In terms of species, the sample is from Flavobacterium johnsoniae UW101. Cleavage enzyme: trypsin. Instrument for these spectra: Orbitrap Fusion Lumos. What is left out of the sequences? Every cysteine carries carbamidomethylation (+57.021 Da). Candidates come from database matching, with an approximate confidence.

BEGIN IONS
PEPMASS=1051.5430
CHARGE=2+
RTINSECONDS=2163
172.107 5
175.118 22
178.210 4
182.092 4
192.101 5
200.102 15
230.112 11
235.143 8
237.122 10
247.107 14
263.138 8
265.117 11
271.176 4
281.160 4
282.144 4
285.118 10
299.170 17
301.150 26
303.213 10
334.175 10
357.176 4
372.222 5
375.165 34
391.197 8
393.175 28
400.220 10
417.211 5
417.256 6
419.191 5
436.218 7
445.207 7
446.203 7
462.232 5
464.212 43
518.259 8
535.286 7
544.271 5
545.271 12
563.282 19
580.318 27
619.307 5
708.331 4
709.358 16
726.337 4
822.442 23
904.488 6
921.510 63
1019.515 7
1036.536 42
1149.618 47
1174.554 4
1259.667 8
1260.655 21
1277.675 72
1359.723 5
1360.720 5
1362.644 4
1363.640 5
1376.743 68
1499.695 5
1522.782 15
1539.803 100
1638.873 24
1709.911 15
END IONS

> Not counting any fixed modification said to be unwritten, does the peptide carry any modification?
No, none.

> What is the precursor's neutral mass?
Subtract 1.00728 from the m/z and multiply the result by 2: 2101.071 Da.

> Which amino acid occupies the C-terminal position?
That is arginine (R).

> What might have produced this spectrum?
YTQAVYVQLDVLEYNKR [confident, 99%]

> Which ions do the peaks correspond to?
172.107 -> QA-CO internal, 175.118 -> y(1), 200.102 -> QA internal, 230.112 -> TQ internal, 235.143 -> VY-CO internal, 237.122 -> a(2), 247.107 -> b(2)-H2O, 263.138 -> VY internal, 265.117 -> b(2), 299.170 -> QAV internal, 301.150 -> TQA internal, 303.213 -> y(2), 334.175 -> AVY internal, 357.176 -> QLD internal, 375.165 -> b(3)-H2O, 391.197 -> YVQ internal, 393.175 -> b(3), 400.220 -> TQAV internal, 417.256 -> y(3), 436.218 -> a(4), 446.203 -> b(4)-H2O, 462.232 -> QAVY internal, 464.212 -> b(4), 535.286 -> a(5), 545.271 -> b(5)-H2O, 563.282 -> b(5), 580.318 -> y(4), 708.331 -> b(6)-H2O, 709.358 -> y(5), 726.337 -> b(6), 822.442 -> y(6), 904.488 -> y(7)-NH3, 921.510 -> y(7), 1019.515 -> y(8)-NH3, 1036.536 -> y(8), 1149.618 -> y(9), 1259.667 -> y(10)-H2O, 1260.655 -> y(10)-NH3, 1277.675 -> y(10), 1359.723 -> y(11)-NH3, 1360.720 -> y(11)-NH3 isotope, 1376.743 -> y(11), 1522.782 -> b(13), 1539.803 -> y(12), 1638.873 -> y(13), 1709.911 -> y(14)

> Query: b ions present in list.
b2, b3, b4, b5, b6 and b13.

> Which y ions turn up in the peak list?
y1, y2, y3, y4, y5, y6, y7, y8, y9, y10, y11, y12, y13 and y14.

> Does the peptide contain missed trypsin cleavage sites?
The chain stayed uncut after K16, which makes 1.